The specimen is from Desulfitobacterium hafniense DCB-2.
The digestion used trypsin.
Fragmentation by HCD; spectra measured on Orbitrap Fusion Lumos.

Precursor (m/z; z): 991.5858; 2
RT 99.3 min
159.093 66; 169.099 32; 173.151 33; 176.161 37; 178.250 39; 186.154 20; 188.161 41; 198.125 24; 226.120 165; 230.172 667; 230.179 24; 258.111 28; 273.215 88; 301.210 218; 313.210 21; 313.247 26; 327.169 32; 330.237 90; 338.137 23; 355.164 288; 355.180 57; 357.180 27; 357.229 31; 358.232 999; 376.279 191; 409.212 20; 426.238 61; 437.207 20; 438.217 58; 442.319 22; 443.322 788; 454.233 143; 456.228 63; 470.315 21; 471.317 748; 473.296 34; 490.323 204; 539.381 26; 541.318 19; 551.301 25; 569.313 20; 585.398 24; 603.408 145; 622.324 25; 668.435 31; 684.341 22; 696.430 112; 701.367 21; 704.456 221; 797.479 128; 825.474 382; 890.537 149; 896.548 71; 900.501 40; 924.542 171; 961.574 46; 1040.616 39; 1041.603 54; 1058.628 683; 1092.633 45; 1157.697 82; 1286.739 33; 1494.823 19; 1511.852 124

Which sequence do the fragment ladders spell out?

Precursor at m/z 991.5858 and 2+, hence neutral mass 1981.157 Da.

The y ladder begins at 19.018 (water plus a proton) and is read from the C-terminus:
y1 376.279: +357.261 = K(+229.16)
y2 490.323: +114.044 = N
y3 603.408: +113.085 = L/I
y4 704.456: +101.048 = T
y5 890.537: +186.081 = W
y6 961.574: +71.037 = A
y7 1058.628: +97.054 = P
y8 1157.697: +99.069 = V
y9 1286.739: +129.042 = E
y11 1511.852: +225.113 = possibly P + Q
End of the y ladder to MH+: 470.31 = possibly L/I + Q, after taking off the terminal +229.16

From a start of one proton (1.007), the b ions read from the N-terminal end:
b1 301.210: +300.203 = A with the terminal +229.16
b2 358.232: +57.022 = G
b3 471.317: +113.085 = L/I
b5 696.430: +225.113 = possibly P + Q
b6 825.474: +129.044 = E
b7 924.542: +99.068 = V
b9 1092.633: +168.091 = possibly A + P

Putting the steps together: [+229.1629]-AGL<gap 225.113>EVPAWTLNK[+229.1629]. This is not a full sequence. Any L could be I.

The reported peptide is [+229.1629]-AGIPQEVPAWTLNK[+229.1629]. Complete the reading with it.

PQ accounts for the 225.113 gap (calc. 225.111).
Calculated mass 1981.140 Da; observed 1981.157 Da.

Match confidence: 99%
Annotated peaks: 376.279 [y1]; 490.323 [y2]; 603.408 [y3]; 704.456 [y4]; 890.537 [y5]; 961.574 [y6]; 1058.628 [y7]; 1157.697 [y8]; 1286.739 [y9]; 1511.852 [y11]; 301.210 [b1]; 358.232 [b2]; 471.317 [b3]; 696.430 [b5]; 825.474 [b6]; 924.542 [b7]; 1092.633 [b9]; 473.296 [y2-NH3]; 585.398 [y3-H2O]; 1040.616 [y7-H2O]; 1041.603 [y7-NH3]; 1494.823 [y11-NH3]; 273.215 [a1]; 330.237 [a2]; 443.322 [a3]; 668.435 [a5]; 797.479 [a6]; 896.548 [a7]; 169.099 [internal PA]; 198.125 [internal PQ-CO]; 226.120 [internal PQ]; 258.111 [internal QE]; 355.164 [internal PQE]; 355.180 [internal PAW]; 357.180 [internal QEV]; 454.233 [internal PQEV]; 456.228 [internal PAWT]; 569.313 [internal PAWTL]; 622.324 [internal PQEVPA]; 159.093 [immonium W]; 230.172 [cleaved tag]